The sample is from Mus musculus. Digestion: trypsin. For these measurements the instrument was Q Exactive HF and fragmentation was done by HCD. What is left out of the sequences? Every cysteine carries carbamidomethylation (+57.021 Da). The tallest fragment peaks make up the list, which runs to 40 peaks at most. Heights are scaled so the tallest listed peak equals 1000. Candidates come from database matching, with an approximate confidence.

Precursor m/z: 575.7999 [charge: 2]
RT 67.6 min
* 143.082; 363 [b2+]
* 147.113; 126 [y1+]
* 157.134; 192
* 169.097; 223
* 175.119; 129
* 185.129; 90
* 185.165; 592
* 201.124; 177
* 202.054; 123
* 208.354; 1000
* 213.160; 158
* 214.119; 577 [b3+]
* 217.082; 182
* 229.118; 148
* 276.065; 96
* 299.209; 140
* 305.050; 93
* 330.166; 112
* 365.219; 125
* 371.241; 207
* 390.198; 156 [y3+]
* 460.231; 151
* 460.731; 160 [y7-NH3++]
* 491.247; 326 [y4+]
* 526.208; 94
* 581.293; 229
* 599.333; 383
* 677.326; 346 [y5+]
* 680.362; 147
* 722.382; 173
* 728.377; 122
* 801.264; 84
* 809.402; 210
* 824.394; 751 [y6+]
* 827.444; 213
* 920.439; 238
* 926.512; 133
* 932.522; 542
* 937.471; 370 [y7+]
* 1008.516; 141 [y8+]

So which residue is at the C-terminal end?
Lysine, K.

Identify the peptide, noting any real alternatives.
{"AAAIFWTNEK": "99%"}

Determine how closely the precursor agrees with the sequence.
Error +2.9 ppm vs. calculated m/z 575.7982.

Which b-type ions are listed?
b2 and b3.

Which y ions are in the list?
y1, y3, y4, y5, y6, y7 and y8.

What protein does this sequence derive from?
RIKEN cDNA D430041D05 gene (D430041D05Rik, A0A2R8VKG2), residues 522 to 531; it is shared, with other genes numbering 1.